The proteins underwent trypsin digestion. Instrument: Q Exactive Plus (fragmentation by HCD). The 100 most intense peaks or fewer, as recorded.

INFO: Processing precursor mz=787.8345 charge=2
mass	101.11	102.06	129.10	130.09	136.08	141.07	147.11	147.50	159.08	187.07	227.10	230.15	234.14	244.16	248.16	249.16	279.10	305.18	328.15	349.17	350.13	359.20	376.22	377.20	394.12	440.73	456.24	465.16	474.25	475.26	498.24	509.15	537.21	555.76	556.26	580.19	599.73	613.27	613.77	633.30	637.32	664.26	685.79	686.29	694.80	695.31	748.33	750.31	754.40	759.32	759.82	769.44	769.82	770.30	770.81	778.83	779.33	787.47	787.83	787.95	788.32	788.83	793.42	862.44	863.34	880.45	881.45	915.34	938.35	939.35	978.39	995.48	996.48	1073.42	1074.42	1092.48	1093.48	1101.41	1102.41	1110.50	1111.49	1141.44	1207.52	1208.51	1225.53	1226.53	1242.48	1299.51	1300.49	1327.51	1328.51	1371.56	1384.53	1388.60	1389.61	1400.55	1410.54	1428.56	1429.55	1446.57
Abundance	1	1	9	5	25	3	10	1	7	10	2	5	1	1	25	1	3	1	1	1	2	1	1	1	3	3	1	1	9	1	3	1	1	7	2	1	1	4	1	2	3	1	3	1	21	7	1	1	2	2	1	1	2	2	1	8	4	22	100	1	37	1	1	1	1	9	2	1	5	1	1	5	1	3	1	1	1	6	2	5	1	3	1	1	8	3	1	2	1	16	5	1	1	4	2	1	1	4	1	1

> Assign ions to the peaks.
787.83 is precursor^2, 248.16 is y2, 136.08 is Y immonium, 694.80 is y11^2, 1327.51 is b11, 187.07 is b2, 147.11 is y1, 474.25 is y4, 129.10 is y1-H2O, 880.45 is y7, 778.83 is precursor-H2O^2, 1225.53 is y10, 695.31 is y11^2 M+1, 159.08 is a2, 555.76 is y9^2, 1101.41 is b9, 1110.50 is y9, 995.48 is y8, 938.35 is b8, 130.09 is y1-NH3, 1328.51 is b11 M+1, 230.15 is y2-H2O, 613.27 is y10^2, 1388.60 is y11, 779.33 is precursor-H2O^2 M+1, 1428.56 is b12, 279.10 is internal-YD, 1073.42 is a9, 637.32 is y5, 498.24 is y8^2, 440.73 is y7^2, 394.12 is internal-YDD, 1226.53 is y10 M+1, 685.79 is y11-H2O^2, 1299.51 is a11, 759.32 is y12^2, 350.13 is b3, 556.26 is y9^2 M+1, 1389.61 is y11 M+1, 881.45 is y7 M+1, 227.10 is internal-PE, 1102.41 is b9 M+1, 1207.52 is y10-H2O, 1410.54 is b12-H2O, 328.15 is internal-PET, 509.15 is internal-YDDD, 793.42 is y6, 686.29 is y11-H2O^2 M+1, 465.16 is b4, 580.19 is b5, 1429.55 is b12 M+1, 939.35 is b8 M+1, 996.48 is y8 M+1, 249.16 is y2 M+1, 1400.55 is a12, 456.24 is y4-H2O, 1208.51 is y10-NH3, 359.20 is y3-H2O, 664.26 is b11^2, 599.73 is b10^2, 102.06 is E immonium, 1074.42 is a9 M+1, 862.44 is y7-H2O, 475.26 is y4 M+1, 613.77 is y10^2 M+1, 101.11 is K immonium, 759.82 is y12^2 M+1, 1371.56 is y11-NH3, 377.20 is y3

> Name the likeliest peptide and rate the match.
GEYDDDSRYPETK, 99%

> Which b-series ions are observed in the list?
b2, b3, b4, b5, b8, b9, b10, b11 and b12.

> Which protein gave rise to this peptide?
Vacuolar protein sorting-associated protein 29 (AXG93_1617s1060, A0A176W8D3), residues 62 to 74.

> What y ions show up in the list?
y1, y2, y3, y4, y5, y6, y7, y8, y9, y10, y11 and y12.

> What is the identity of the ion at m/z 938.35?
m/z 938.35, ion b8, the first 8 residues (GEYDDDSR), charge 1+.